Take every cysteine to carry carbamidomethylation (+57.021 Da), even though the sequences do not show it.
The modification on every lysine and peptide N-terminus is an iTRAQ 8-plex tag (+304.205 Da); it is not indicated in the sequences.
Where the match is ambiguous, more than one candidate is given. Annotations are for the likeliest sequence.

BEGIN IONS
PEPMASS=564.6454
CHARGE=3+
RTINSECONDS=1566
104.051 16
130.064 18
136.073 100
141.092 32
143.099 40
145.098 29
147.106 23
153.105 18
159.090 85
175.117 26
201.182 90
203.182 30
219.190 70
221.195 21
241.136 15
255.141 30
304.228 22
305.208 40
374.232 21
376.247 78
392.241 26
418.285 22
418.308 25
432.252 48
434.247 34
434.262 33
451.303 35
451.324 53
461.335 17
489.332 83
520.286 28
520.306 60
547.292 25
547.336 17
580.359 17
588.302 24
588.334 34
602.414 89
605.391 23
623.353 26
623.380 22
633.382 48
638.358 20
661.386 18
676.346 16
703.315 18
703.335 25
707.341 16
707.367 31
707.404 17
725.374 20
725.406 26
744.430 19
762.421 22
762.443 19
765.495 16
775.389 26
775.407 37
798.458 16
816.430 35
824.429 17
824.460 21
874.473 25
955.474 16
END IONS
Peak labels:
| m/z | ion |
|---|---|
| 104.051 | imm. M |
| 136.073 | imm. Y |
| 376.247 | b1+ |
| 451.324 | y1+ |
| 461.335 | a2+ |
| 489.332 | b2+ |
| 580.359 | y2+ |
| 602.414 | b3+ |
Suggested sequence: ALLYESMEK (0.99)
Theoretical neutral mass: 1690.9425 Da
Mass error: -16.6 ppm
Matched intensity: 22%
Bonds covered: 5 of 8
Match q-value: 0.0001
Order not shown by the fragments: Y4-M7

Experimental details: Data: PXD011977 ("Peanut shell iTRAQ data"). The sample material stems from Arachis hypogaea. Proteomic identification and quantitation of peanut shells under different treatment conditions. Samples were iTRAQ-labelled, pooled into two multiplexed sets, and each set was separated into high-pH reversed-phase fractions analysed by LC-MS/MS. The digest was prepared with trypsin. Run on TripleTOF 5600.